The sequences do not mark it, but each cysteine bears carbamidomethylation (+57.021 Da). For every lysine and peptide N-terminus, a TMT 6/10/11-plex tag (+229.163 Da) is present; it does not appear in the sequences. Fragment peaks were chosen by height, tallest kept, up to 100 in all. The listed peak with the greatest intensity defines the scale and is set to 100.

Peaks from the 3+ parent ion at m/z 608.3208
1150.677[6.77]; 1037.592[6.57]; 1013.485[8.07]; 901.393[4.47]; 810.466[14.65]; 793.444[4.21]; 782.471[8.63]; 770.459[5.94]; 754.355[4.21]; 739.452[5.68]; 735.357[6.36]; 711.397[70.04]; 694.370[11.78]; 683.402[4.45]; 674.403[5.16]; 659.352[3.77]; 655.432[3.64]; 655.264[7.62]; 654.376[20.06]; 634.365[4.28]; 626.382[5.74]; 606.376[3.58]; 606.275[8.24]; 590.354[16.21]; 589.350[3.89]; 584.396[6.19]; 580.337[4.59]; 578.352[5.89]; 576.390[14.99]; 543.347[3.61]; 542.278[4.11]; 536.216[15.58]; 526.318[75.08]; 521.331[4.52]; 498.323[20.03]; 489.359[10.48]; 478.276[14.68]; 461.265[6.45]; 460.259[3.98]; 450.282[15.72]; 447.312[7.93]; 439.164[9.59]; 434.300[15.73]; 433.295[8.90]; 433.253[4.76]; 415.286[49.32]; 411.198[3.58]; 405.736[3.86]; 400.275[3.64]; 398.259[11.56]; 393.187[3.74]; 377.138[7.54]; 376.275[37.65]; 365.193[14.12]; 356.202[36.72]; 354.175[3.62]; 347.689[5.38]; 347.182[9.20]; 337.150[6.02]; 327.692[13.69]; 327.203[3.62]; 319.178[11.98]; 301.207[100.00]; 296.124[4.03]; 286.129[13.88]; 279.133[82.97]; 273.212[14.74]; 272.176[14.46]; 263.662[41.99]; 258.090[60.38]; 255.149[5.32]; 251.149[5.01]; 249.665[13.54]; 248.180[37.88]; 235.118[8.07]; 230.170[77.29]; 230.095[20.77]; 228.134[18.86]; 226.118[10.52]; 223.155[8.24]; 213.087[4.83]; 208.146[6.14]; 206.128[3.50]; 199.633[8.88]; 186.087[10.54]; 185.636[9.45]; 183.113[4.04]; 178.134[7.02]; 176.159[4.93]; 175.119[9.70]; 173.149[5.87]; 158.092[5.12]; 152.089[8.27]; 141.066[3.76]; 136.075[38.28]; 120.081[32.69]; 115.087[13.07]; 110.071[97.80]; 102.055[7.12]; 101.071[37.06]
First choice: APQQGVLNLHPCPY [confident]
PTMs: only the fixed ones; Elemental formula: C79[13C]4H128N21[15N]O22S; Precursor mass error: +0.4 ppm; Intensity explained: 49%; Protein match: Laminin subunit alpha-5 (Lama5, Q61001); Protein's organism: Mus musculus; Termini: one end was not made by the enzyme
Peak assignments: imm. Q 101.07, imm. H 110.07, imm. Y 136.08, whole tag 230.17, a1 273.21, y2 279.13, b1 301.21, VLN internal 327.20, PQQ internal 354.18, NLH internal 365.19, b2 398.26, PQQG internal 411.20, y3 439.16, LNLH internal 478.28, a3 498.32, b3 526.32, y4 536.22, a4 626.38, b4 654.38, a5 683.40, b5-17 694.37, b5 711.40, a6 782.47, b6-17 793.44, b6 810.47, y8 1013.49, b8 1037.59, b9 1150.68

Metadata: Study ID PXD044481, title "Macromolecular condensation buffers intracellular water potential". The analysed material came from Mus musculus. The sample: material: primary lung fibroblasts; tmt channels: control, hypoosmotic, hyperosmotic, low temperature, high temperature (duplicates) mixed in one run. The sample was digested using trypsin. Data were collected with HCD fragmentation on Q Exactive.